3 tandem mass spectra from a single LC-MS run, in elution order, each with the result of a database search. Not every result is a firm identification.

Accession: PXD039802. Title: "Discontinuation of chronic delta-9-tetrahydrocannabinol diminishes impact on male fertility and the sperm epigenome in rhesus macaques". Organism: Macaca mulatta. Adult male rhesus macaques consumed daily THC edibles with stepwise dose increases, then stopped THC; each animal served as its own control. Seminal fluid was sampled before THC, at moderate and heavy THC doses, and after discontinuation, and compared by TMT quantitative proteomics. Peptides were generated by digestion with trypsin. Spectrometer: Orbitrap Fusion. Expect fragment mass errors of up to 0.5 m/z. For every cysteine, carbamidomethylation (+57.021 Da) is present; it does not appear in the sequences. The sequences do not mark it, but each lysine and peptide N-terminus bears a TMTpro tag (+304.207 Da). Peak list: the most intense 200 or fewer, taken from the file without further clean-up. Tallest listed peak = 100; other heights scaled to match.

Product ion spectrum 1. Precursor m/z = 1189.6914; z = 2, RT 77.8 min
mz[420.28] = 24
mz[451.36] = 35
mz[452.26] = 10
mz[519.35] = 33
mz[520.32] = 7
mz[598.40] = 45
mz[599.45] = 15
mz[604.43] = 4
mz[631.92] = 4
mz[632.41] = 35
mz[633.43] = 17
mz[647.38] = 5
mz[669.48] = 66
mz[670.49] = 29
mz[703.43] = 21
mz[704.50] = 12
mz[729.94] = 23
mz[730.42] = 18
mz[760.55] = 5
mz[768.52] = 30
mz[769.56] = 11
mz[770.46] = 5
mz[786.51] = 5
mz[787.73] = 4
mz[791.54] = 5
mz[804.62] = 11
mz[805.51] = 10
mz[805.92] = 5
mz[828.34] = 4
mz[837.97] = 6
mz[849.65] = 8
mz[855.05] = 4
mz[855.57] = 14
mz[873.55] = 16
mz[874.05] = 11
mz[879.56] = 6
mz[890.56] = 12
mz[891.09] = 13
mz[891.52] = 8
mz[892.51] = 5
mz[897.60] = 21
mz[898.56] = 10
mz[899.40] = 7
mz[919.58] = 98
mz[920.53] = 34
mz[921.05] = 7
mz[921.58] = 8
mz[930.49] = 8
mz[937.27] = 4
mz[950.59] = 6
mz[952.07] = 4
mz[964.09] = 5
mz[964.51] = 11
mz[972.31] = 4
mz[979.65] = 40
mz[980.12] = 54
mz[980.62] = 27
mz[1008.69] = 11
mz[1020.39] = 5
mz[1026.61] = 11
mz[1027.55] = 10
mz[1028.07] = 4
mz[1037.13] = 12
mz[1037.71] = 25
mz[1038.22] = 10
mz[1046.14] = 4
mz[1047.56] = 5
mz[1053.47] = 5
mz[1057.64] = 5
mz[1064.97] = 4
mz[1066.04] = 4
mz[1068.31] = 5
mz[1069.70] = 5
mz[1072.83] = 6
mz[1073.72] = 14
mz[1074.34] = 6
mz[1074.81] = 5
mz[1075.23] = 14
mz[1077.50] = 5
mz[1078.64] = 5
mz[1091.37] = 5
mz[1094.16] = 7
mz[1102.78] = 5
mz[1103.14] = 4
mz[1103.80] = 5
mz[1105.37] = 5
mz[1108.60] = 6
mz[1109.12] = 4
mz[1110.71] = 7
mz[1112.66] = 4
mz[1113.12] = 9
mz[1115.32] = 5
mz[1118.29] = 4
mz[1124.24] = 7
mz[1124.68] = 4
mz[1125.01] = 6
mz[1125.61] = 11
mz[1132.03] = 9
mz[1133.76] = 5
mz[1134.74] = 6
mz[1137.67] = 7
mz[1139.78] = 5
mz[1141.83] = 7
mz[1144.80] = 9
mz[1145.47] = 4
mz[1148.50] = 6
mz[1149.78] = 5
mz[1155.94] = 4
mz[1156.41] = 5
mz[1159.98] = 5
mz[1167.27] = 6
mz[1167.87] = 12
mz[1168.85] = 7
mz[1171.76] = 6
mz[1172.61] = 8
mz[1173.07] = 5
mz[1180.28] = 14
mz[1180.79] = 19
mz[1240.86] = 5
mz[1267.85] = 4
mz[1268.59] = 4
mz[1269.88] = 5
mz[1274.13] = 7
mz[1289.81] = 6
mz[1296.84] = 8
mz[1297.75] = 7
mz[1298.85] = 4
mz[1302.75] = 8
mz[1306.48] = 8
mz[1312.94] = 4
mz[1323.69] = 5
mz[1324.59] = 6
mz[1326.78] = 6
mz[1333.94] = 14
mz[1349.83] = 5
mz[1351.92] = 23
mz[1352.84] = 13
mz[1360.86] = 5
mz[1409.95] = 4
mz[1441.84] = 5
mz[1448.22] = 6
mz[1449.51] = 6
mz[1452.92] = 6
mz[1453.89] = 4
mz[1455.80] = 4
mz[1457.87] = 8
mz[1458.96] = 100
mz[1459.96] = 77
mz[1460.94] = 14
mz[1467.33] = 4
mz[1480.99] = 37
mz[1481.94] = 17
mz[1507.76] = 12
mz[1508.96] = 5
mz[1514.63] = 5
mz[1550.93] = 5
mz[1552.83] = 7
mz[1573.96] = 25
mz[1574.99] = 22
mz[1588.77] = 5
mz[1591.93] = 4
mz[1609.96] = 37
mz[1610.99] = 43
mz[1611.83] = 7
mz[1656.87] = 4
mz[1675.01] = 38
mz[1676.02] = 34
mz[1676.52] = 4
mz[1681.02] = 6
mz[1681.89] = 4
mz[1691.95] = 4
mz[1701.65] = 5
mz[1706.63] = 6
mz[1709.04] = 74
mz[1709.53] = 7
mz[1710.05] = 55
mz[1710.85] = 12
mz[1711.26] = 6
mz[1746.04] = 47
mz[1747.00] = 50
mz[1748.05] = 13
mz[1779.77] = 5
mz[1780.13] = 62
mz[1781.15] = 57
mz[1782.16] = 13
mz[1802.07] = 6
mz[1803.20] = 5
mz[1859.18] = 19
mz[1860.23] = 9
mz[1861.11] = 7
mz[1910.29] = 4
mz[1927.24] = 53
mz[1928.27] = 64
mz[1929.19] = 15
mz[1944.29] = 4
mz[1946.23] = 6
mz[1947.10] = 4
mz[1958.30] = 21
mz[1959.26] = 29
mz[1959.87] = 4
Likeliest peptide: DVIATDKEEVAFK picked at isotope +1
Confidence: high
PTMs: only the fixed ones | Bonds covered: 12 of 12 | Measured neutral mass: 2377.368 Da (M+1 peak)
Identified fragments:
420.28  b1
451.36  y1
452.26  y1 M+1
519.35  b2
520.32  b2 M+1
598.40  y2
599.45  y2 M+1
604.43  a3
632.41  b3
633.43  b3 M+1
669.48  y3
670.49  y3 M+1
703.43  b4
704.50  b4 M+1
729.94  y7²⁺
768.52  y4
769.56  y4 M+1
786.51  b5-H2O
804.62  b5
873.55  y10²⁺
879.56  y5-H2O
890.56  b11²⁺
897.60  y5
898.56  y5 M+1
919.58  b6
920.53  b6 M+1
979.65  y12²⁺
1026.61  y6
1180.28  precursor-H2O²⁺
1333.94  b7-H2O
1351.92  b7
1352.84  b7 M+1
1452.92  a8
1458.96  y7
1459.96  y7 M+1
1480.99  b8
1481.94  b8 M+1
1573.96  y8
1574.99  y8 M+1
1591.93  b9-H2O
1609.96  b9
1610.99  b9 M+1
1675.01  y9
1676.02  y9 M+1
1681.02  a10
1691.95  b10-NH3
1709.04  b10
1746.04  y10
1747.00  y10 M+1
1780.13  b11
1781.15  b11 M+1
1859.18  y11
1860.23  y11 M+1
1927.24  b12
1928.27  b12 M+1
1958.30  y12
1959.26  y12 M+1

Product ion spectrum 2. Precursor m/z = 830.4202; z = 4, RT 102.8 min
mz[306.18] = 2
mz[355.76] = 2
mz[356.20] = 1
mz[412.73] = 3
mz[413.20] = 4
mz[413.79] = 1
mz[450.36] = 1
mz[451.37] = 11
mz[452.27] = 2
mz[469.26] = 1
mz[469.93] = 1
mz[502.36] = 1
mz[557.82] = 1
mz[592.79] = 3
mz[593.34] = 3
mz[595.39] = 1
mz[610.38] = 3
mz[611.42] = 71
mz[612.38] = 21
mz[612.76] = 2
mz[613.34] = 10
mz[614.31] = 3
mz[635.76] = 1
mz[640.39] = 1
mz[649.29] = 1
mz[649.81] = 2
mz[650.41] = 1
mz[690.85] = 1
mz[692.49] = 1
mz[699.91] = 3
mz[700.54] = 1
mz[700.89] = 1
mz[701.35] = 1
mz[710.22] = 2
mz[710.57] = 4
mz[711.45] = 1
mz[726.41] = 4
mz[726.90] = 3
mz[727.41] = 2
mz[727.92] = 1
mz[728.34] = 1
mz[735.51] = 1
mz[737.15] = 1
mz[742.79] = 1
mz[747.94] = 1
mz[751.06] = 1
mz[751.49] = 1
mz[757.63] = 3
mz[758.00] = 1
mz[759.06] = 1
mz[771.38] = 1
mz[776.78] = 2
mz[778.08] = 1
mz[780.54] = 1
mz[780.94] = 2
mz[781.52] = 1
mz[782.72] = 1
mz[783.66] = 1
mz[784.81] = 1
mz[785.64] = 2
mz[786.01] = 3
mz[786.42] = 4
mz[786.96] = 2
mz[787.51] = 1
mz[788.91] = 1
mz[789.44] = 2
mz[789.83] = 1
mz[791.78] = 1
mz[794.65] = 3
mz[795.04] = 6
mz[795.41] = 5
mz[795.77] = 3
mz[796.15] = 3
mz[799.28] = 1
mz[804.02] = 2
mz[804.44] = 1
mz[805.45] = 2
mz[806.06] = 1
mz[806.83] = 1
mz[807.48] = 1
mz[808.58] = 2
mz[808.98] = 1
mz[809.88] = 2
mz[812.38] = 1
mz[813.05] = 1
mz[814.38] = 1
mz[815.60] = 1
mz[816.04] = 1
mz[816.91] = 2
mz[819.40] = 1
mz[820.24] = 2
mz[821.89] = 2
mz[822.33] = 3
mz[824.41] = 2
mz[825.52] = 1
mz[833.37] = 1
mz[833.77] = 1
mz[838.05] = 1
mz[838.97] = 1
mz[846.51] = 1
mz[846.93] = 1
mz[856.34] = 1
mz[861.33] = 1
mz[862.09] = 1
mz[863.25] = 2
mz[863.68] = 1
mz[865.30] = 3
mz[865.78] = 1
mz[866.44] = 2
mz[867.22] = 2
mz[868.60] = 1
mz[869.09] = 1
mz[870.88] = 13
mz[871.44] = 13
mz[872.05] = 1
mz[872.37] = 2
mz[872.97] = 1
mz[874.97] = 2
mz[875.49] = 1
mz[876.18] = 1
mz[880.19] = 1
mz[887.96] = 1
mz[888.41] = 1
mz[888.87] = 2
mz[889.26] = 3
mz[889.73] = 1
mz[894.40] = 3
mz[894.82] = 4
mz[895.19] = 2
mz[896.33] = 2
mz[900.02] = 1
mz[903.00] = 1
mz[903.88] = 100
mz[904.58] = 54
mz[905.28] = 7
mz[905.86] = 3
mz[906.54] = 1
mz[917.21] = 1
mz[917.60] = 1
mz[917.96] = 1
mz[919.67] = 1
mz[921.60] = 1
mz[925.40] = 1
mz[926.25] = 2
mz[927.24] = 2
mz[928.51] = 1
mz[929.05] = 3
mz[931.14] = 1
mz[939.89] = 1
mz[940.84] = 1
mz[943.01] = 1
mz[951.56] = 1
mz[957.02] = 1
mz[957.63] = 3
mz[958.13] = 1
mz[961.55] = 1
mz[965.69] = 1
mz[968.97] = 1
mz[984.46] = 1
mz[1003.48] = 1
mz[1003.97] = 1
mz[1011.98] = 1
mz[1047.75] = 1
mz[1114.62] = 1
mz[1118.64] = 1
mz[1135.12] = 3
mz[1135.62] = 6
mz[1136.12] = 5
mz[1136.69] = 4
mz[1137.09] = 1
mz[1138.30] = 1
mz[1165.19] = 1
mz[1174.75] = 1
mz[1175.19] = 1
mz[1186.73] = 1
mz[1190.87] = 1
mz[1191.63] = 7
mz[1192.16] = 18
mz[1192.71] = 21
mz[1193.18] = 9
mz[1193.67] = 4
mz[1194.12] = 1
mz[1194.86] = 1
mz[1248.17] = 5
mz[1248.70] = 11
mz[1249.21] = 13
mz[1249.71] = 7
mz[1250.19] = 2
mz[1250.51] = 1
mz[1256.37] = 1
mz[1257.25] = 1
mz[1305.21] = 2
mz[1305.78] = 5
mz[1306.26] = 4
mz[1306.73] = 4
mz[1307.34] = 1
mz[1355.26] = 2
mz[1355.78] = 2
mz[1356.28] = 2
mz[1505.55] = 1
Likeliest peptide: YSENWEAITATGDPEHYLINVCK
Confidence: fairly high
PTMs: only the fixed ones | Mass error: -0.2 ppm | Bonds covered: 7 of 22 | Measured neutral mass: 3317.652 Da
Identified fragments:
451.37  y1
452.27  y1 M+1
611.42  y2
612.38  y2 M+1
710.57  y3
711.45  y3 M+1
786.01  b11²⁺
1135.12  b17²⁺
1191.63  b18²⁺
1248.17  b19²⁺

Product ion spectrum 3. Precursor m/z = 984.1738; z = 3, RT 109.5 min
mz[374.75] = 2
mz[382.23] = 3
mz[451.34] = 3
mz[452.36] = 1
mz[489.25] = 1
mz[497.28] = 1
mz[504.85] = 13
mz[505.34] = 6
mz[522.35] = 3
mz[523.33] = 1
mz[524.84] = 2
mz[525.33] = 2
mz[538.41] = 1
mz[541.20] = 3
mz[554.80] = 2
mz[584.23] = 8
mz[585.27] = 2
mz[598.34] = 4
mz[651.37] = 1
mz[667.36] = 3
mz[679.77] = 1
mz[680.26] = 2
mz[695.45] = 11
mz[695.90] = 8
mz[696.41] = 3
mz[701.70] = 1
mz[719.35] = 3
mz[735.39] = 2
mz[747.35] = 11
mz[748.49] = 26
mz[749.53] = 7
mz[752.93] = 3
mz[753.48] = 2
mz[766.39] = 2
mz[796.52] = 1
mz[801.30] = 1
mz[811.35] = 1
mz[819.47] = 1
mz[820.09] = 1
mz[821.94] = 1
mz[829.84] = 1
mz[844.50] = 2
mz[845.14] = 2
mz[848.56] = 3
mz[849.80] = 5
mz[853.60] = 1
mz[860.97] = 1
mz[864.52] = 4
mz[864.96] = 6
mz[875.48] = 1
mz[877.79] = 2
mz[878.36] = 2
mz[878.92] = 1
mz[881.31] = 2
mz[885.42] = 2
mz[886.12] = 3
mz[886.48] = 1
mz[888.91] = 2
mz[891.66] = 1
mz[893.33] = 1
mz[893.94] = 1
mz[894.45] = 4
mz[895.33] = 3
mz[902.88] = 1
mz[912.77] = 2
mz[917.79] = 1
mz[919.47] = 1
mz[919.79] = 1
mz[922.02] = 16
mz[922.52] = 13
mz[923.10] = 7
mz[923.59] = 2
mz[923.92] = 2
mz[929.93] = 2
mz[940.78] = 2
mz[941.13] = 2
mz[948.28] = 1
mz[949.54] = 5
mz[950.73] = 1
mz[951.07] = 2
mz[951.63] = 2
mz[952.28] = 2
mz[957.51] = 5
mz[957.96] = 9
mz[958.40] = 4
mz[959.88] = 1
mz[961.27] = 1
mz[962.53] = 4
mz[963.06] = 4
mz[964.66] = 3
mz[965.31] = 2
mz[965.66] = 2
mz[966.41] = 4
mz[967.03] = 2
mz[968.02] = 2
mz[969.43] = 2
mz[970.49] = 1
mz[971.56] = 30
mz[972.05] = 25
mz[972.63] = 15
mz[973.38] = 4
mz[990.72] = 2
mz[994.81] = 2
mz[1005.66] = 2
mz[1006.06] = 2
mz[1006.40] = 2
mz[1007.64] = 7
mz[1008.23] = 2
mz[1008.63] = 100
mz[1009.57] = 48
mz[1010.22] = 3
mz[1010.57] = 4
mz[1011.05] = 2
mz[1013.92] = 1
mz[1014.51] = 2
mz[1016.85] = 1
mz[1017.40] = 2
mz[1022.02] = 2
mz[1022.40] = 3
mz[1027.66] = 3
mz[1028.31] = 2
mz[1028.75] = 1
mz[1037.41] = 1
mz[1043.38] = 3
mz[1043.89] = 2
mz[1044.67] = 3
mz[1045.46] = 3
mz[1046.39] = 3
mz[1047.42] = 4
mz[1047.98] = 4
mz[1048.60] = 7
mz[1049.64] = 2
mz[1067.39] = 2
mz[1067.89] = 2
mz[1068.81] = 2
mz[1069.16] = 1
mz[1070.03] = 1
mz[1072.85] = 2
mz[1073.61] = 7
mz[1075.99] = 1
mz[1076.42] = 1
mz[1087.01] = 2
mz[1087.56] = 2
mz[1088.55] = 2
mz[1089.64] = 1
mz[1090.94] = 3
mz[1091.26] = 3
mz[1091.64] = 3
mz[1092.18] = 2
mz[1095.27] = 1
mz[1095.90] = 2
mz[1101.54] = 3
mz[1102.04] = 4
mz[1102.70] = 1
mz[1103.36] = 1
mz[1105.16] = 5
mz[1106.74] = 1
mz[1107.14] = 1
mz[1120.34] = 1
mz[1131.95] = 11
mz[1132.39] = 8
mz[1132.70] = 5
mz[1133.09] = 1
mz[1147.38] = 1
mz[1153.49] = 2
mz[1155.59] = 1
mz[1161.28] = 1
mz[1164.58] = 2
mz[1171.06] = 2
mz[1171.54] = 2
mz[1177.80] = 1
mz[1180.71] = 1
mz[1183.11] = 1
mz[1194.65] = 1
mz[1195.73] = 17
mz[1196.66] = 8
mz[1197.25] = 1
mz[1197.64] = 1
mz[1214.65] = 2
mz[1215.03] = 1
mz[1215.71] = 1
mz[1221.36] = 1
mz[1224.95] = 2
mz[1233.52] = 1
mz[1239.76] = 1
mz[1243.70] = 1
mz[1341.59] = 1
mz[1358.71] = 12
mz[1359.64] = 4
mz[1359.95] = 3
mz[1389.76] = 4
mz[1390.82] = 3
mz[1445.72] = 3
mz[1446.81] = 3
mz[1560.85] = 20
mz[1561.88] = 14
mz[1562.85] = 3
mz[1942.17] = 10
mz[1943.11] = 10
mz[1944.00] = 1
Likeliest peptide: GPFELEAFYSDPQGVPYPEAK picked at isotope +1
Confidence: medium
Alternatives: GPFELEAFYSDPQ[Deamidated]GVPYPEAK - very low
Measured neutral mass: 2949.500 Da (M+1 peak)
Identified fragments for the leading candidate:
451.34  y1
452.36  y1 M+1
504.85  y6²⁺
522.35  y2
523.33  y2 M+1
695.45  y10²⁺
748.49  y4
749.53  y4 M+1
752.93  y11²⁺
848.56  b5
922.02  b14²⁺
962.53  b15-H2O²⁺
971.56  b15²⁺
990.72  y6-H2O
1008.63  y6
1009.57  y6 M+1
1048.60  b7
1049.64  b7 M+1
1195.73  b8
1196.66  b8 M+1
1358.71  b9
1359.64  b9 M+1
1389.76  y10
1390.82  y10 M+1
1445.72  b10
1446.81  b10 M+1
1560.85  b11
1561.88  b11 M+1
1942.17  b15
1943.11  b15 M+1